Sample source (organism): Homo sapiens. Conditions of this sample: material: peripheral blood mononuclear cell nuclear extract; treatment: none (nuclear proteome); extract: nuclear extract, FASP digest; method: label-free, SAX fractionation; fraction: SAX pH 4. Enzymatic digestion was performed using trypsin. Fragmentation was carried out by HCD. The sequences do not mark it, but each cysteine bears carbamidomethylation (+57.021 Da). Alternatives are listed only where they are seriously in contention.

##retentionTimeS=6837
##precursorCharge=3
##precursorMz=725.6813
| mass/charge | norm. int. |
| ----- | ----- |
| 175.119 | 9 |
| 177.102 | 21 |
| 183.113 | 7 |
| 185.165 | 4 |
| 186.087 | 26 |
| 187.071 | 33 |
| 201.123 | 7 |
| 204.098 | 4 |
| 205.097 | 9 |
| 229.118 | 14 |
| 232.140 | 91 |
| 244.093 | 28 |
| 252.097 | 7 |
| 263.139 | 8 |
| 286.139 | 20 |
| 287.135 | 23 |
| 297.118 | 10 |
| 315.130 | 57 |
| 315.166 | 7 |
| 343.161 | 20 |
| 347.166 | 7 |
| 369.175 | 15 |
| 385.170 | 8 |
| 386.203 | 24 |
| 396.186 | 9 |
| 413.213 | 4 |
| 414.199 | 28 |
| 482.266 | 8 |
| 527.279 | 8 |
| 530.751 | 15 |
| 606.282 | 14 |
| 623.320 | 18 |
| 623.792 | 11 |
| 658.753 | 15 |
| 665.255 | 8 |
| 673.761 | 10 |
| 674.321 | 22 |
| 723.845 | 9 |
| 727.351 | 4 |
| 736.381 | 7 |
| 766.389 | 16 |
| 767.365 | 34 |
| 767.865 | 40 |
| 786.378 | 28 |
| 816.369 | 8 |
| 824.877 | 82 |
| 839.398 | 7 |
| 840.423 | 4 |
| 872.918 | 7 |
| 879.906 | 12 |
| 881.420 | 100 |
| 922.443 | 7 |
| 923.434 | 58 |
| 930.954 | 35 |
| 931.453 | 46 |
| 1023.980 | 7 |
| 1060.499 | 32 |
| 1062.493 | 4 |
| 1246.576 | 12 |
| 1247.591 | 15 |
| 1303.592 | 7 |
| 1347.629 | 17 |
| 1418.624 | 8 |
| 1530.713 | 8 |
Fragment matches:
y1: 175.119
int. VT-H2O: 183.113
b3: 186.087
int. GE: 187.071
int. VT: 201.123
int. EV: 229.118
y2: 232.140
int. GGE: 244.093
int. GEV: 286.139
a4: 287.135
b4-H2O: 297.118
b4: 315.130
int. GGEV: 343.161
y3: 347.166
a5: 386.203
b5-H2O: 396.186
b5: 414.199
b6: 527.279
y8++: 530.751
y5-NH3: 606.282
y5: 623.320
y9++: 623.792
y10++: 674.321
y11++: 723.845
y12++: 767.365
b14-H2O++: 767.865
y6: 786.378
y13-NH3++: 816.369
y13++: 824.877
y14++: 881.420
y15-NH3++: 922.443
y7: 923.434
y15++: 930.954
y15++ iso1: 931.453
y17++: 1023.980
y8: 1060.499
y9: 1246.576
y10: 1347.629
Leading candidate: AGGEVIDSVTWHHYYLN(deam)GR
Match probability: 0.99
PTMs: deamidation on N17 | Theoretical neutral mass: 2174.0181 Da | Share of listed intensity explained: 82% | Bond coverage: 16 of 18 | From protein: Heparanase (HPSE, Q9Y251) | Protein positions: 285-303 | Order taken from the database: A1-G2, Y15-L16